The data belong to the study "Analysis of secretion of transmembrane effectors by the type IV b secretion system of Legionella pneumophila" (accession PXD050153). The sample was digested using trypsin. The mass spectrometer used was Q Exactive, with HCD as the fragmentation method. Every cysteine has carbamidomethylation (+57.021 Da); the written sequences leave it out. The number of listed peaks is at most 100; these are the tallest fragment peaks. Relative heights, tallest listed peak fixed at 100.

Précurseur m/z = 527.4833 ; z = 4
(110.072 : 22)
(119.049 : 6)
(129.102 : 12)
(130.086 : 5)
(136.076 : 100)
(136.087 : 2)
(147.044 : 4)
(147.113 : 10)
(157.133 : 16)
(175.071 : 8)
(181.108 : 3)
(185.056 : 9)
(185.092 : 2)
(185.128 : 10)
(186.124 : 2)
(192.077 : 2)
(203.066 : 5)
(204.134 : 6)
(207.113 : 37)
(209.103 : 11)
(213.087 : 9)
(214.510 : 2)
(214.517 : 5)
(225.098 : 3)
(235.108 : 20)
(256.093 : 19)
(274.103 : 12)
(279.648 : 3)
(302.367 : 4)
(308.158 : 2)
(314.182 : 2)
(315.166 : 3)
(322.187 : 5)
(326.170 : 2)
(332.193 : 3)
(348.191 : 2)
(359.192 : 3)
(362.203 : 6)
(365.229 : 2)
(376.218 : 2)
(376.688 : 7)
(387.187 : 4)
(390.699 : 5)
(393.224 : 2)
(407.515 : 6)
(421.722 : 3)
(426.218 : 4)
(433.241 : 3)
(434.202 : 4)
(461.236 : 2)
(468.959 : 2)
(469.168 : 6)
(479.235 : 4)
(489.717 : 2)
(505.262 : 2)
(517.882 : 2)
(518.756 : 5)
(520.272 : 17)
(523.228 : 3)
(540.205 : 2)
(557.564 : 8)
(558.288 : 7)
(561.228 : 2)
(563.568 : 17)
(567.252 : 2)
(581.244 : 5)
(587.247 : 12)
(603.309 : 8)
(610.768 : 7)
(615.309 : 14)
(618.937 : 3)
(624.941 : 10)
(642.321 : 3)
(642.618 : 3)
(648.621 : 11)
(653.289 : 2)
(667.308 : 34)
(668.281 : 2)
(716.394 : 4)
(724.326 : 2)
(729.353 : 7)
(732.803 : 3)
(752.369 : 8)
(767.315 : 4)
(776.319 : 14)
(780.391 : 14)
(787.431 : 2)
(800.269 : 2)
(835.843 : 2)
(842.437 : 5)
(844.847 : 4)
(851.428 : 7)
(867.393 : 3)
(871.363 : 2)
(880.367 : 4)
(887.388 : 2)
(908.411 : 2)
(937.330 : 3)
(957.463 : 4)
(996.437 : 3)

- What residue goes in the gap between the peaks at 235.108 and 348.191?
  Observed difference: 113.083. Matching residue: leucine or isoleucine (L/I). Residue mass: 113.084.

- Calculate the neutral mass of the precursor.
  That works out to 2105.904 Da: (m/z − 1.00728) × 4.

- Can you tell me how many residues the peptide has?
  The peptide is 19 residues long.

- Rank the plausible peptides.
  YAIAHSEDSHEDHGPEQGK (confidence 0.99)

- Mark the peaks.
  y1+ 147.113
y2+ 204.134
y3+ 332.193
y4+ 461.236
y5+ 558.288
y5++ 279.648
y6+ 615.309
y6++ 308.158
y7+ 752.369
y7++ 376.688
y8+ 867.393
y8++ 434.202
y9+ 996.437
y10++ 567.252
y11++ 610.768
y11+++ 407.515
y12++ 668.281
y13++ 732.803
y14++ 776.319
y14+++ 517.882
y15++ 844.847
y15+++ 563.568
y16++ 880.367
y16+++ 587.247
y17+++ 624.941
y17++++ 468.959
y18+++ 648.621
b2+ 235.108
b3+ 348.191
b8+ 887.388
y1-H2O+ 129.102
y1-NH3+ 130.086
y2-H2O+ 186.124
y3-H2O+ 314.182
y3-NH3+ 315.166
y9-H2O++ 489.717
y14-H2O++ 767.315
y15-H2O++ 835.843
y16-H2O++ 871.363
a2+ 207.113
prec-NH3++++ 523.228
internal-AI-CO 157.133
internal-DS-CO 175.071
internal-AH-CO 181.108
internal-DS-H2O 185.056
internal-AI 185.128
internal-DS 203.066
internal-AH 209.103
internal-HS 225.098
internal-IAH 322.187
internal-AIAH 393.224
internal-HSED 469.168
H immonium 110.072
Y immonium 136.076